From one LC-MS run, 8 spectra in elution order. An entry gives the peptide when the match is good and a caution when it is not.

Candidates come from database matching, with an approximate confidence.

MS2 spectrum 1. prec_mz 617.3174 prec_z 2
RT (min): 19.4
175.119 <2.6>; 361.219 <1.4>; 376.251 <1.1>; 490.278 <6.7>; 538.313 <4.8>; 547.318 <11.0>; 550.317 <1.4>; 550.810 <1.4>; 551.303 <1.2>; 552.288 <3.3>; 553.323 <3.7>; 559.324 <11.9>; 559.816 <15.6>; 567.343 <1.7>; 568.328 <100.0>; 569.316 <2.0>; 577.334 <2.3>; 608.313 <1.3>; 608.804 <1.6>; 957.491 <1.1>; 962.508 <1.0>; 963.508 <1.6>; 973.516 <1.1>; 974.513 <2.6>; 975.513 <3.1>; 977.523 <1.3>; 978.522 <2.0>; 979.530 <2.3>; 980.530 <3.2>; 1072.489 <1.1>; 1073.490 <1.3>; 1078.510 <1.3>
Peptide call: (+304.21)-ASSS(+79.97)RSVR (medium) or (+304.21)-AS(+79.97)SSRSVR (very low) or (+304.21)-ASS(+79.97)SRSVR (very low)
Organism: Homo sapiens
Fragment matches (top candidate): 175.119 = y1, 361.219 = y3, 376.251 = b1, 550.317 = b3, 568.328 = precursor-H3PO4(2+), 608.313 = precursor-H2O(2+), 608.804 = precursor-NH3(2+)

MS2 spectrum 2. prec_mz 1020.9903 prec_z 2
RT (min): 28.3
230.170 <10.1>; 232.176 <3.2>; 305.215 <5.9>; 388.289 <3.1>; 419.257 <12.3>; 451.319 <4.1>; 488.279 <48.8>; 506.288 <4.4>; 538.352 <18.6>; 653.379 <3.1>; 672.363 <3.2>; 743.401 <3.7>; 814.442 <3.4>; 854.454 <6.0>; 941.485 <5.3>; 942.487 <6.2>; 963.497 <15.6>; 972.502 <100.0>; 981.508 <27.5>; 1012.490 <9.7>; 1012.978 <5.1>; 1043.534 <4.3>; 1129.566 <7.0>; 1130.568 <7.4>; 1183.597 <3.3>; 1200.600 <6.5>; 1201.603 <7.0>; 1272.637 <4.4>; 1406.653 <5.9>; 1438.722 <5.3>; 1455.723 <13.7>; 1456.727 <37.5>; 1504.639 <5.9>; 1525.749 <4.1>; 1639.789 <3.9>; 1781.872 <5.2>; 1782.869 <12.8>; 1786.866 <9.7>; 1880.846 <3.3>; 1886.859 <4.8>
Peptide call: (+304.21)-NS(+79.97)PSAASTSSNDSK(+304.21) (fairly high) or (+304.21)-NSPS(+79.97)AASTSSNDSK(+304.21) (very low)
Bond coverage: 9 of 13
Organism: Homo sapiens
Stretches of unproven order: P3-A5, S7-T8, S10-N11
Fragment matches (top candidate): 305.215 = tag ion, 419.257 = b1, 451.319 = y1, 488.279 = b2-H3PO4, 538.352 = y2, 653.379 = y3, 672.363 = b4-H3PO4, 743.401 = b5-H3PO4, 814.442 = b6-H3PO4, 854.454 = y5, 941.485 = y6, 942.487 = y6 iso1, 1129.566 = y8, 1130.568 = y8 iso1, 1200.600 = y9, 1201.603 = y9 iso1, 1455.723 = y12

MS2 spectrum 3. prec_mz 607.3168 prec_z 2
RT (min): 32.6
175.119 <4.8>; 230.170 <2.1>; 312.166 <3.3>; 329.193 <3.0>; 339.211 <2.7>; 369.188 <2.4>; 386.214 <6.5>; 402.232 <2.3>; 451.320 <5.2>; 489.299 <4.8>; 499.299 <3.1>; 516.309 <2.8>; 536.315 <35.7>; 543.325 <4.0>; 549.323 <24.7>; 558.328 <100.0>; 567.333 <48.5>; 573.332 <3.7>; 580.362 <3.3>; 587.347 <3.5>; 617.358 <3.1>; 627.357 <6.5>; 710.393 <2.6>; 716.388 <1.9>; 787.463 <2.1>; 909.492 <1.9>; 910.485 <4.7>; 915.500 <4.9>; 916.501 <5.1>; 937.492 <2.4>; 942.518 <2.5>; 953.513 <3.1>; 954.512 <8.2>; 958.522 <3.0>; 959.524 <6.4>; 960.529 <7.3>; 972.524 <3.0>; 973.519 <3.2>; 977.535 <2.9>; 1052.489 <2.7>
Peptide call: (+304.21)-TT(+79.97)QLGPGR (medium) or (+304.21)-T(+79.97)TQLGPGR (very low)
Fragment matches (top candidate): 175.119 = y1, 312.166 = y3-NH3, 329.193 = y3, 369.188 = y4-NH3, 386.214 = y4, 489.299 = b2-H3PO4, 499.299 = y5, 558.328 = precursor-H3PO4(2+), 617.358 = b3-H3PO4, 627.357 = y6, 710.393 = y7-H3PO4, 787.463 = b5-H3PO4

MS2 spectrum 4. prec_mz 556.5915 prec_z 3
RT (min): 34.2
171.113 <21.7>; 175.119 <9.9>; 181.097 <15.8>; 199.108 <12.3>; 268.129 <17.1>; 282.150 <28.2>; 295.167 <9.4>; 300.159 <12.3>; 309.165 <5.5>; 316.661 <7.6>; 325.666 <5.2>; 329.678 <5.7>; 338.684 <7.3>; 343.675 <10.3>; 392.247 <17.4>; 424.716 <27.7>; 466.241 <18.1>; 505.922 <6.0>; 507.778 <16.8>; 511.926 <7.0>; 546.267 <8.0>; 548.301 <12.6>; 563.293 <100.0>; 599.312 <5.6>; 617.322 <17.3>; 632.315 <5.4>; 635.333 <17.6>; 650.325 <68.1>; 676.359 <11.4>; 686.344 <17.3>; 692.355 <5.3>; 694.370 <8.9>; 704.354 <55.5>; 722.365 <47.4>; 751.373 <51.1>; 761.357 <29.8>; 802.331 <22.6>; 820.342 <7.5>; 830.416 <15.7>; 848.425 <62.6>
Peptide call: (+304.21)-SS(+79.97)SSSPTSPGSFR (fairly high) or (+304.21)-SSS(+79.97)SSPTSPGSFR (very low)
Bond coverage: 7 of 12
Organism: Homo sapiens
Stretches of unproven order: S2-S5, G10-F12
Fragment matches (top candidate): 171.113 = int. PT-CO, 175.119 = y1, 181.097 = int. PT-H2O, 199.108 = int. PT, 282.150 = y5(2+), 316.661 = y6-H2O(2+), 325.666 = y6(2+), 392.247 = b1, 424.716 = y8(2+), 466.241 = y4, 546.267 = y5-NH3, 548.301 = b3-H3PO4, 563.293 = y5, 632.315 = y6-H2O, 635.333 = b4-H3PO4, 650.325 = y6, 722.365 = b5-H3PO4, 751.373 = y7, 802.331 = b5-H2O, 820.342 = b5, 830.416 = y8-H2O, 848.425 = y8

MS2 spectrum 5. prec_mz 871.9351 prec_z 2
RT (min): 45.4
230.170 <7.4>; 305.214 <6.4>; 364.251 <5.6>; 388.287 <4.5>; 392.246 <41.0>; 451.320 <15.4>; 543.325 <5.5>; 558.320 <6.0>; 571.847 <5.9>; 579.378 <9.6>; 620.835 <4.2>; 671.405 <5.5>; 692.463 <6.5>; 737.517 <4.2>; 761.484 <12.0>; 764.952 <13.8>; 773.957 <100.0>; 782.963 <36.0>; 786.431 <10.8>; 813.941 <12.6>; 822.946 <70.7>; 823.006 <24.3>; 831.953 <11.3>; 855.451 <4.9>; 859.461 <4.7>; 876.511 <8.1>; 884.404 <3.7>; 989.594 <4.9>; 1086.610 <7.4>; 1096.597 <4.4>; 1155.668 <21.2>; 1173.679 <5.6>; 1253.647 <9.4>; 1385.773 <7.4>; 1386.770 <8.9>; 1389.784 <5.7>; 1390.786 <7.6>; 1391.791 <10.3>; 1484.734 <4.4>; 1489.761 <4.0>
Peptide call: (+304.21)-SPS(+79.97)IDS(+79.97)IQK(+304.21) (fairly high) or (+304.21)-S(+79.97)PSIDS(+79.97)IQK(+304.21) (very low)
Bond coverage: 5 of 8
Stretches of unproven order: P2-D5
Fragment matches (top candidate): 305.214 = tag ion, 364.251 = a1, 392.246 = b1, 451.320 = y1, 558.320 = b3-H3PO4, 579.378 = y2, 671.405 = b4-H3PO4, 692.463 = y3, 761.484 = y4-H3PO4, 786.431 = b5-H3PO4, 822.946 = precursor-H3PO4(2+), 859.461 = y4, 876.511 = y5-H3PO4, 884.404 = b5, 989.594 = y6-H3PO4, 1253.647 = y8-H3PO4

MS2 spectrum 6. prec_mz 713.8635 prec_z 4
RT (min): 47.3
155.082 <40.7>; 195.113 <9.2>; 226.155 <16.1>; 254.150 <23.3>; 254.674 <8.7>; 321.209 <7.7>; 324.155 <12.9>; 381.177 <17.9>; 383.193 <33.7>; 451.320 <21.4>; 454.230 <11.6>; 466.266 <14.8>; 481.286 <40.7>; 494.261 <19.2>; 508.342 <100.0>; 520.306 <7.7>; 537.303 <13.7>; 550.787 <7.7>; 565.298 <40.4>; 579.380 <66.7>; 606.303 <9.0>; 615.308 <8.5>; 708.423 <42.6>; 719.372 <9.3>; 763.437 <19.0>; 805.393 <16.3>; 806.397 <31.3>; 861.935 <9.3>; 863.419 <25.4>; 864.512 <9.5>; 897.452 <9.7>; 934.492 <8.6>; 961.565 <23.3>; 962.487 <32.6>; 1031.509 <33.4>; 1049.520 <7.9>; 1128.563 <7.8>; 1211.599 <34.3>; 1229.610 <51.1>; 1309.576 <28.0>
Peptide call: (+304.21)-SQGGGDGVS(+79.97)PTPPEGLAPGVEAGK(+304.21) (low) or (+304.21)-SQGGGDGVSPT(+79.97)PPEGLAPGVEAGK(+304.21) (very low)
Organism: Homo sapiens
Fragment matches (top candidate): 155.082 = int. PG, 195.113 = int. PP, 254.150 = int. PGV, 254.674 = y2(2+), 324.155 = int. PPE, 381.177 = int. PPEG, 383.193 = int. PGVE, 451.320 = y1, 454.230 = int. PGVEA, 481.286 = y7(2+), 494.261 = int. PPEGL, 508.342 = y2, 520.306 = b2, 565.298 = int. PPEGLA, 579.380 = y3, 708.423 = y4, 763.437 = y13(2+), 806.397 = b6, 863.419 = b7, 864.512 = y6, 934.492 = a8, 961.565 = y7, 962.487 = b8, 1031.509 = b9-H3PO4, 1128.563 = b10-H3PO4, 1229.610 = b11-H3PO4, 1309.576 = b11-H2O

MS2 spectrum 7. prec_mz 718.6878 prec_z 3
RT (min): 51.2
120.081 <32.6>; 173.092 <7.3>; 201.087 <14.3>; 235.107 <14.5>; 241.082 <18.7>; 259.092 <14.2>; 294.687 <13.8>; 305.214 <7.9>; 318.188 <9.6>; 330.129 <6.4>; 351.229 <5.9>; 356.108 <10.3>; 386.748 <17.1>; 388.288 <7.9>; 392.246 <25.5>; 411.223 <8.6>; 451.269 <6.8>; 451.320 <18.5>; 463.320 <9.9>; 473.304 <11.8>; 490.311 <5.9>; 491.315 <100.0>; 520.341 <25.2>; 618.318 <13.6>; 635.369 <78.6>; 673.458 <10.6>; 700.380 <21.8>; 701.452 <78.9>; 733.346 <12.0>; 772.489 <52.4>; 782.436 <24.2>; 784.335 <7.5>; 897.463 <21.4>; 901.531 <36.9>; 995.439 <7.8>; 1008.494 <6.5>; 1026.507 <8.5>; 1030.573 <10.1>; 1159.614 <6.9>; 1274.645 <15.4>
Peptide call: (+304.21)-SVPLAEEEDFDS(+79.97)K(+304.21) (high)
Bond coverage: 11 of 12
Organism: Homo sapiens
Stretches of unproven order: P3-L4
Fragment matches: 120.081 = immonium F, 173.092 = int. AE-CO, 201.087 = int. AE, 241.082 = int. EE-H2O, 259.092 = int. EE, 305.214 = tag ion, 318.188 = y3-H3PO4(2+), 330.129 = int. AEE, 392.246 = b1, 411.223 = int. PLAE, 451.320 = y1, 463.320 = a2, 473.304 = b2-H2O, 491.315 = b2, 520.341 = y2-H3PO4, 618.318 = y2, 635.369 = y3-H3PO4, 673.458 = a4, 701.452 = b4, 733.346 = y3, 772.489 = b5, 782.436 = y4-H3PO4, 897.463 = y5-H3PO4, 901.531 = b6, 995.439 = y5, 1026.507 = y6-H3PO4, 1030.573 = b7, 1159.614 = b8, 1274.645 = b9

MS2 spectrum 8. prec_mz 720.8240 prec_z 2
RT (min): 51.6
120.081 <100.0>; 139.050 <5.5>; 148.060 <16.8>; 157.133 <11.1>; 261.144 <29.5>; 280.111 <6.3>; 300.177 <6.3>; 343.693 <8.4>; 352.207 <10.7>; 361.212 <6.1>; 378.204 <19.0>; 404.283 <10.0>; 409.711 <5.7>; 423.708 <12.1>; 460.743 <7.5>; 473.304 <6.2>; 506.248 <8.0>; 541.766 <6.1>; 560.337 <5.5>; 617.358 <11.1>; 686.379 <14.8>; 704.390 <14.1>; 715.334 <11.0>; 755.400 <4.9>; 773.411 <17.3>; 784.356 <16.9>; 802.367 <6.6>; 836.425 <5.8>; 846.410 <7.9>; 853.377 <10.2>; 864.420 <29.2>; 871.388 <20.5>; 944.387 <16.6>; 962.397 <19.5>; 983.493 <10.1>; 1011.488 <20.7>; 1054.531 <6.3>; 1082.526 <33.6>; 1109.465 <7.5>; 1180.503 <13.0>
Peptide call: (+304.21)-VS(+79.97)SGSC(+57.02)FALE (medium) or (+304.21)-VSS(+79.97)GSC(+57.02)FALE (very low)
Organism: Homo sapiens
Fragment matches (top candidate): 120.081 = immonium F, 148.060 = y1, 261.144 = y2, 404.283 = b1, 473.304 = b2-H3PO4, 560.337 = b3-H3PO4, 617.358 = b4-H3PO4, 704.390 = b5-H3PO4, 715.334 = b4, 784.356 = b5-H2O, 802.367 = b5, 864.420 = b6-H3PO4, 944.387 = b6-H2O, 962.397 = b6, 1011.488 = b7-H3PO4, 1082.526 = b8-H3PO4, 1109.465 = b7, 1180.503 = b8

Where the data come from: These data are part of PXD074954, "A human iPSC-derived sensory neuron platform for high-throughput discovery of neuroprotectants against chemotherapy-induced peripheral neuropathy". The origin of the sample is Homo sapiens. SDS lysis, reduction/alkylation, methanol/chloroform precipitation, Lys-C/trypsin digestion, Fe-NTA phosphopeptide enrichment, TMTpro 18plex labelling, high-pH reversed-phase fractionation into 24 fractions, LC-MS/MS on Orbitrap Ascend. The peptides result from digestion with trypsin. Fragmentation was carried out by HCD, with Orbitrap Ascend as the instrument.